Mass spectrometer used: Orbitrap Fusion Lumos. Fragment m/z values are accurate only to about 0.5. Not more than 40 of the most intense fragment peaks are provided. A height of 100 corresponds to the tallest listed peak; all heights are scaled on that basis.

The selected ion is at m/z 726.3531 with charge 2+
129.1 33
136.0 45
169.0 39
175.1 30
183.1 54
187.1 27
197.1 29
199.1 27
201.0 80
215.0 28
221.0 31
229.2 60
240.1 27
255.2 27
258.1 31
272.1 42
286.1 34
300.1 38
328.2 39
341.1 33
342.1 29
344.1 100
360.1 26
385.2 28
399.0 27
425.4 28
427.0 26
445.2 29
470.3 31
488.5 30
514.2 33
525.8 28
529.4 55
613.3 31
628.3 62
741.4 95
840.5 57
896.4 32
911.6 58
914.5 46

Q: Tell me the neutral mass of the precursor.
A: Taking the proton mass 1.00728 off the m/z and then multiplying by 2 gives 1450.692 Da.

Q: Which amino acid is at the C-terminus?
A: That is arginine (R).

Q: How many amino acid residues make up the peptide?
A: Residue count: 13.

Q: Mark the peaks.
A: {"175.1": "y1+ +R", "272.1": "y2+ +P", "229.2": "b2+ +DL", "344.1": "b3+ +D", "514.2": "b5+ +VA", "613.3": "b6+ +V", "255.2": "y2-NH3+", "385.2": "y3-H2O+", "628.3": "y6-H3PO4+", "741.4": "y7-H3PO4+", "840.5": "y8-H3PO4+", "911.6": "y9-H3PO4+", "201.0": "a2+"}

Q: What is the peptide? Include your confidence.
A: DLDVAVLVGS[+79.9663]MPR
Posterior probability: 99%

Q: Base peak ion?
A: The ion b3+ accounts for m/z 344.1: the first 3 residues (DLD), charge 1+.